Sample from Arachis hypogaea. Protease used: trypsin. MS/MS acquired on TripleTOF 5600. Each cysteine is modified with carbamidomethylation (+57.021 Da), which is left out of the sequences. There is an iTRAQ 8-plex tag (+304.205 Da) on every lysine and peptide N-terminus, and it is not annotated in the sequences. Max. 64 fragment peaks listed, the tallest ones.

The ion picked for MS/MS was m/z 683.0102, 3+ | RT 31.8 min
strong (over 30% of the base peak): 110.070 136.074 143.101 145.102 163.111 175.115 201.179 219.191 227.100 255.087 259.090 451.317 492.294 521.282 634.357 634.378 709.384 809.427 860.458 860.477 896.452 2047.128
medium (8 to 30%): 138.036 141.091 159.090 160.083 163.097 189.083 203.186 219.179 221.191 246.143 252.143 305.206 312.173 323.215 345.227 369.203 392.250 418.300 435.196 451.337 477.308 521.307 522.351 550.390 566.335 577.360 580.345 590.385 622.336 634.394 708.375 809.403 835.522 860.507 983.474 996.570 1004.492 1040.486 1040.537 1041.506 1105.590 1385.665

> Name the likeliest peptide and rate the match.
1) TDLPEFGSSTSEFAVR, high, 99%

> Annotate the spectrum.
y3 at 345.23, y4 at 492.29, y6 at 708.38, y7 at 809.43, y8 at 896.45, y9 at 983.47, y10 at 1040.49, b2 at 521.28, b3 at 634.38, b5 at 860.46

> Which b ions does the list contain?
b2, b3 and b5.

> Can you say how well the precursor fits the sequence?
A theoretical m/z of 683.0144 puts the error at -6.1 ppm.